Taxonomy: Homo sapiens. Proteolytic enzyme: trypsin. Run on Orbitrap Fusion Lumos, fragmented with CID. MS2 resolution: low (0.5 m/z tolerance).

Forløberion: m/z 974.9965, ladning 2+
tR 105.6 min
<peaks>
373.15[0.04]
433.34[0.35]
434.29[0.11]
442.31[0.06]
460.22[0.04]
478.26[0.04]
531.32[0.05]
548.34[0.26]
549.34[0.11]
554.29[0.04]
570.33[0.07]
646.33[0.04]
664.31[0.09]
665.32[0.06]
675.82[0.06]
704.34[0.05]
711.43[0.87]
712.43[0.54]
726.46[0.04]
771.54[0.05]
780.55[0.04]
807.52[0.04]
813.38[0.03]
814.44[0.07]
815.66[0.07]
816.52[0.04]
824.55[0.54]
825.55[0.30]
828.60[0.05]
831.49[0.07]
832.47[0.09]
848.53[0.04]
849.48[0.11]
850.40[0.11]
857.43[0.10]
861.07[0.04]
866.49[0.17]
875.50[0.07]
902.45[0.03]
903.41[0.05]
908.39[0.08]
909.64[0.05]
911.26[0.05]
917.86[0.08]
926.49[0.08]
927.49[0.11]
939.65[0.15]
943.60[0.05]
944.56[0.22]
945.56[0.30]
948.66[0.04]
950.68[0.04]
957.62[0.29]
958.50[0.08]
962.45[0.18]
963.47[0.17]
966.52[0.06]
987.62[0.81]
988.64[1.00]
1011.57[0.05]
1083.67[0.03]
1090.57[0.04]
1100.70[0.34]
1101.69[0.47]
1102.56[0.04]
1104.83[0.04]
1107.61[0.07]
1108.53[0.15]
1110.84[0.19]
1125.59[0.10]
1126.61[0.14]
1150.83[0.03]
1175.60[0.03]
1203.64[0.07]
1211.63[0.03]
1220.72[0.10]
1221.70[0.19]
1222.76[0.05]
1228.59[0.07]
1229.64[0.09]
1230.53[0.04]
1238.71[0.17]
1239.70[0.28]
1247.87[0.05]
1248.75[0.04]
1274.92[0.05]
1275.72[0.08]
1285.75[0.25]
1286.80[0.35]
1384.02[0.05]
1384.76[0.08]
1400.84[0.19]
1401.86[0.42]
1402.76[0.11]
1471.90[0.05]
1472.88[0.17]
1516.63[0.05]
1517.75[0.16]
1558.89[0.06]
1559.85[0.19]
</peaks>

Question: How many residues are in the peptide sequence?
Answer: Its length is 16 residues.

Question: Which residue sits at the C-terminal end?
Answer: Lysine, K.

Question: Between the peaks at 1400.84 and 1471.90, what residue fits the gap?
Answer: Gap: 71.06 | Match: alanine (A) | Residue mass: 71.04

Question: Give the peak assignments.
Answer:
y4	711.43
y6	987.62
y5	824.55
b13	1401.86
y2	433.34
y7	1100.70
y5 iso1	825.55
y3	548.34
y9	1285.75
b10-H2O	944.56
b12-NH3	1221.70
y10	1400.84
b10	962.45
b12	1238.71
b11-NH3	1108.53
b13 iso1	1402.76
y2 iso1	434.29
b9	849.48
b6	549.34
b11	1125.59
b12-H2O	1220.72
b7	664.31
b9-NH3	832.47
b13-NH3	1384.76
b11-H2O	1107.61
b9-H2O	831.49
y12	1558.89
y11	1471.90
b12-NH3 iso1	1222.76
b7-H2O	646.33
b5	478.26
b5-H2O	460.22
y5-NH3	807.52
y8-NH3	1211.63
y7-NH3	1083.67

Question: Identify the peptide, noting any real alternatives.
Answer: FATASADGQIYIYDGK[+229.1629], very strong